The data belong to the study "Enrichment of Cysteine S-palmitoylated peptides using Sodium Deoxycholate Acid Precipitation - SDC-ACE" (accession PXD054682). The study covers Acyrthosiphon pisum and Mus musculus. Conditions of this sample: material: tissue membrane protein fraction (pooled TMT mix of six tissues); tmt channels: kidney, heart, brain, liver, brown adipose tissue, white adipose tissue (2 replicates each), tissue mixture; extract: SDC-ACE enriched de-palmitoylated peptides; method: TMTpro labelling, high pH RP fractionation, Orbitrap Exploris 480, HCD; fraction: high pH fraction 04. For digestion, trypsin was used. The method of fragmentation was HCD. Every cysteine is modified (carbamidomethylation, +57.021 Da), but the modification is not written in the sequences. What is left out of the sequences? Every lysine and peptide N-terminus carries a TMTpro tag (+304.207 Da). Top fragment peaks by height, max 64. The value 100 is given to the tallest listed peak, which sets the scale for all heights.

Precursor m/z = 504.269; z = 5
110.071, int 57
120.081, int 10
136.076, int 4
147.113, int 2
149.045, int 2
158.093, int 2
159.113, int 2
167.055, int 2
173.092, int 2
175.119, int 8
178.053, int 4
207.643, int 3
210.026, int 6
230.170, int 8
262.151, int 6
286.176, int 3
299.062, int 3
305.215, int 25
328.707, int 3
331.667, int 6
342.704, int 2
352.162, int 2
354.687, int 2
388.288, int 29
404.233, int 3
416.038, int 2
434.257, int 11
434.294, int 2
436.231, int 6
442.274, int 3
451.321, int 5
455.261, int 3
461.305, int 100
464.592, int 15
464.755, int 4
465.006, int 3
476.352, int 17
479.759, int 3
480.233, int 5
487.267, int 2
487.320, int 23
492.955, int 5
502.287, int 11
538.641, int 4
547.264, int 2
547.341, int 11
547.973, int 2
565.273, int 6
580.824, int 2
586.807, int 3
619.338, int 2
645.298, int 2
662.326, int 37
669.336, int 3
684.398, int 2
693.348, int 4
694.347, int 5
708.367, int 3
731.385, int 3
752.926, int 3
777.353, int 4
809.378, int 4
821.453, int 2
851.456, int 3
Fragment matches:
* 110.071 = Imm-H
* 120.081 = Imm-F
* 158.093 = y1-NH3
* 175.119 = y1
* 305.215 = whole tag
* 331.667 = y5 2+
* 342.704 = b3 2+
* 352.162 = int. HVD
* 434.257 = b1
* 436.231 = y3
* 464.592 = b6 3+
* 480.233 = b5 2+
* 502.287 = b7 3+
* 547.264 = y4-H2O
* 547.341 = b2
* 547.973 = b8 3+
* 565.273 = y4
* 619.338 = b10 3+
* 645.298 = y5-NH3
* 662.326 = y5
* 684.398 = b3
* 708.367 = int. CDK
* 752.926 = b7 2+
* 777.353 = y6
* 821.453 = b8 2+
Suggested sequence: ELHCDKLHVDPENFR, 0.99
PTMs: only the fixed ones; Formula: C98[13C]14H175N27[15N]4O32S; Monoisotopic mass: 2516.3091 Da